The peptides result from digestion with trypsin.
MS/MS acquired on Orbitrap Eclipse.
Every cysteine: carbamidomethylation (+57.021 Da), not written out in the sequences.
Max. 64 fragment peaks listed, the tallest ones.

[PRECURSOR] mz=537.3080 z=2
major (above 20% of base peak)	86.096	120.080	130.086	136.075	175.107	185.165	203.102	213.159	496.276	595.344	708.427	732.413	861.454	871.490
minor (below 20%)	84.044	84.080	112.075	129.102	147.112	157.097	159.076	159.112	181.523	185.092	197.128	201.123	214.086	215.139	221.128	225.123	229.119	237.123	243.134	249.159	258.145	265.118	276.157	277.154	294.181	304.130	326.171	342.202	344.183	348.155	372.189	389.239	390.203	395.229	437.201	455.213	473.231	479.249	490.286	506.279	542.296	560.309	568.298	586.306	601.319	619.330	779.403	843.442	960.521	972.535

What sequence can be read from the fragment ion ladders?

The precursor, m/z 537.3080 with charge state 2+, has neutral mass 1072.601 Da.

y series, C-terminal end first, starting from the mass of water plus a proton (19.018):
y1 147.112: +128.094 = K
y2 276.157: +129.045 = E
y3 389.239: +113.082 = L/I
y4 490.286: +101.047 = T
y5 619.330: +129.044 = E
y6 732.413: +113.083 = L/I
y7 861.454: +129.041 = E
y8 960.521: +99.067 = V
From: last y ion; to: whole peptide (MH+); difference: 113.09 = L/I

The b series is read from the N-terminus and starts from a proton (1.007):
b2 213.159: +212.152 = maybe L/I + V; order not shown
b3 342.202: +129.043 = E

matched_peptide = LVELETLEK; calculated_mass = 1072.602 Da. The ladders do not distinguish L from I.

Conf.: secure
Matched peaks:
m/z 147.112: y1
m/z 276.157: y2
m/z 389.239: y3
m/z 490.286: y4
m/z 619.330: y5
m/z 732.413: y6
m/z 861.454: y7
m/z 960.521: y8
m/z 213.159: b2
m/z 342.202: b3
m/z 129.102: y1-H2O
m/z 130.086: y1-NH3
m/z 258.145: y2-H2O
m/z 601.319: y5-H2O
m/z 843.442: y7-H2O
m/z 185.165: a2
m/z 197.128: int(TL-H2O)
m/z 201.123: int(VE-CO)
m/z 215.139: int(TL)
m/z 225.123: int(EL-H2O)
m/z 229.119: int(VE)
m/z 243.134: int(EL)
m/z 326.171: int(LET-H2O)
m/z 344.183: int(LET)
m/z 84.044: E-H2O immonium
m/z 84.080: K-NH3 immonium
m/z 86.096: L/I immonium
Probable co-eluting peptide: TTYLVTTFK [z=2] - b2 203.102, y2 294.181, y3 395.229, b4 479.249, y4 496.276, y5 595.344, y6 708.427, y7 871.490, y8 972.535